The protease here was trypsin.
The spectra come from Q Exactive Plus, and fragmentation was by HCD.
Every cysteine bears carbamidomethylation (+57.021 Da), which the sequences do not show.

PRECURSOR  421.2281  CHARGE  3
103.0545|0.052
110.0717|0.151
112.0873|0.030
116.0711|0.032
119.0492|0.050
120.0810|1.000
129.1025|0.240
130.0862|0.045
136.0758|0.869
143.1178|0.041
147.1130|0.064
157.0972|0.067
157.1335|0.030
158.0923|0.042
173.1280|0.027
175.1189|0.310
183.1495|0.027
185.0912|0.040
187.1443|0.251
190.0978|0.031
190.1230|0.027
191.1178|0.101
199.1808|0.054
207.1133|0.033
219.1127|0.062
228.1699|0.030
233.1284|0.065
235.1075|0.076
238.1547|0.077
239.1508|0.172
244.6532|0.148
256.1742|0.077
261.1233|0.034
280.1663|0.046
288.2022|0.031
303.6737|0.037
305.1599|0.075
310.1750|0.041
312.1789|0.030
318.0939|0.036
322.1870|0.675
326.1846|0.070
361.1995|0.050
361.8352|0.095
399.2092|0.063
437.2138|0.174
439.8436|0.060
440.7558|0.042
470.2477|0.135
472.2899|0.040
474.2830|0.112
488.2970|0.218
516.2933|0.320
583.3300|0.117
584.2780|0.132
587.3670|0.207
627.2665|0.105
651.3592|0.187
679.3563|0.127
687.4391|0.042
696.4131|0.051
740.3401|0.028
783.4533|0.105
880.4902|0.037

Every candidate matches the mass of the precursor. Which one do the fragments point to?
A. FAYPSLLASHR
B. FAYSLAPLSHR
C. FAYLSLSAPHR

Answer: A
The counts of b and y ions that match are 11 for A, 6 for B and 5 for C.

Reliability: 99%
Peak assignments:
| m/z | ion |
|---|---|
| 120.08 | Imm-F |
| 136.08 | Imm-Y |
| 175.12 | y1 |
| 110.07 | Imm-H |
| 470.25 | y4 |
| 679.36 | b6 |
| 583.33 | y5 |
| 783.45 | y7 |
| 191.12 | a2 |
| 235.11 | internal-AY |
| 157.10 | internal-PS-CO |
| 233.13 | internal-YP-CO |
| 399.21 | y3 |
| 219.11 | b2 |
| 696.41 | y6 |
| 440.76 | y8 2+ |
| 158.09 | y1-NH3 |
| 185.09 | internal-PS |
| 880.49 | y8 |
| 261.12 | internal-YP |
| 207.11 | internal-AY-CO |
| 312.18 | y2 |
| 112.09 | Imm-R-NH3 |